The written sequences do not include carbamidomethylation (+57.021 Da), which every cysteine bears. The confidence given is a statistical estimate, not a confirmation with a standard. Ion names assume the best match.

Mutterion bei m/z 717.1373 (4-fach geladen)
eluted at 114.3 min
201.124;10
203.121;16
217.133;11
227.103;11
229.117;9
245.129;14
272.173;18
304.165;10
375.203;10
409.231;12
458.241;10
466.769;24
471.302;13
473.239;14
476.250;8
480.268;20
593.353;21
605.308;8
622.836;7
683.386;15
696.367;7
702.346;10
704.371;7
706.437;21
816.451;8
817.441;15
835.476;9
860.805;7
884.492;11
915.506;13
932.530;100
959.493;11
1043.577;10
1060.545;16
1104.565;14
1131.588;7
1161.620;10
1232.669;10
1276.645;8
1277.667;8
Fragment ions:
- 272.17: y2 +PR
- 409.23: y3 +H
- 480.27: y4 +A
- 593.35: y5 +L
- 706.44: y6 +L
- 835.48: y7 +E
- 932.53: y8 +P
- 466.77: y8(2+)
- 817.44: y14(2+)
- 375.20: b4
- 476.25: b5 +T
- 1161.62: b11
- 1232.67: b12 +A
- 915.51: y8-NH3
- 458.24: b5-H2O
- 605.31: b6-H2O
- 704.37: b7-H2O
- 201.12: int. ID-CO
- 217.13: int. PF-CO
- 227.10: int. PE
- 229.12: int. ID
- 245.13: int. PF
- 473.24: int. PFID
- 702.35: int. PFIDTQ
Candidate peptides:
1) LGFGTFVDKPVAPFIDTQPELLAHPR, probability 0.90
Chemical formula: C135H205N33O36
Theoretical neutral mass: 2864.5225 Da
Matched intensity: 70%
Bonds covered: 11 of 25
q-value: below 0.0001
Precursor neutral mass: 2864.520 Da
Order not fixed by the main ion series: L1-G4, F6-V11, P13-Q18, P25-R26

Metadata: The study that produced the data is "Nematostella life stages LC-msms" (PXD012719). The biological material was derived from Nematostella vectensis. Cleaved with trypsin. The instrument was Q Exactive, and the fragmentation method was HCD.